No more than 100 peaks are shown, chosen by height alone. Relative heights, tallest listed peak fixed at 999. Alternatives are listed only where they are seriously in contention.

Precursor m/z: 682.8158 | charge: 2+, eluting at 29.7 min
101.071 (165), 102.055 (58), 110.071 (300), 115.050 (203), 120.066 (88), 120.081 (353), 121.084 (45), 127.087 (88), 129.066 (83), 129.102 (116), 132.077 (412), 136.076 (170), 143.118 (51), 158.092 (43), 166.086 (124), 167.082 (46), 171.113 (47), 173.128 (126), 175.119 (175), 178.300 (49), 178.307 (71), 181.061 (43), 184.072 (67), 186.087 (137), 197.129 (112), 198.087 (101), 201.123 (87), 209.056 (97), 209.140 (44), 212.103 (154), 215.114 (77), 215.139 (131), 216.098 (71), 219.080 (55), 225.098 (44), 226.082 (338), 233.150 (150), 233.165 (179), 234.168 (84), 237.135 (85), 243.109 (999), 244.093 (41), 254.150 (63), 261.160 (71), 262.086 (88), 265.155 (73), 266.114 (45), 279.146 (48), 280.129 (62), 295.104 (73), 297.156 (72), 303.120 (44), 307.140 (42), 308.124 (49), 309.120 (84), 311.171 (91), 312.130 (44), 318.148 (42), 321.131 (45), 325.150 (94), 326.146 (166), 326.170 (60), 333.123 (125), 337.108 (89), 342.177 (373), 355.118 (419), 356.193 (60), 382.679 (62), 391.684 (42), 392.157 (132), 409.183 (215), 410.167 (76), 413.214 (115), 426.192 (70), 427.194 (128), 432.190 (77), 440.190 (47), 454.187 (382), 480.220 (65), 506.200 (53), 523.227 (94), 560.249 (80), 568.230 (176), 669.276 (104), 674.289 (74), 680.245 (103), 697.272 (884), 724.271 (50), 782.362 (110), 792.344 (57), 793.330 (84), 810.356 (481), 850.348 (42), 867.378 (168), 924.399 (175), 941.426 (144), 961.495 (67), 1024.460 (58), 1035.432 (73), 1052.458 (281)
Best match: NQVAM(ox)NPNNTVF (99%)
Error: -1.5 ppm; Backbone bonds with an ion: 7 of 11; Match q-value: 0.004; Measured neutral mass: 1363.617 Da; Termini: one end was not made by the enzyme; Residues the ladder does not order: N1-Q2, P7-T10
Ions assigned: 166.086 y1, 265.155 y2, 243.109 b2, 342.177 b3, 413.214 b4, 560.249 b5, 674.289 b6, 225.098 b2-H2O, 226.082 b2-NH3, 325.150 b3-NH3, 867.378 b8-H2O, 215.114 a2, 318.148 int(VAM(ox)), 326.146 int(NPN), 333.123 int(AM(ox)N), 427.194 int(PNNT), 432.190 int(VAM(ox)N), 440.190 int(NPNN), 101.071 immonium Q, 120.081 immonium F, 121.084 immonium F 13C

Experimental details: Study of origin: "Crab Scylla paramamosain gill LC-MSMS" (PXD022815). Sample: Scylla paramamosain. The sample was digested using trypsin. Spectra were recorded on Orbitrap Fusion Lumos using HCD fragmentation.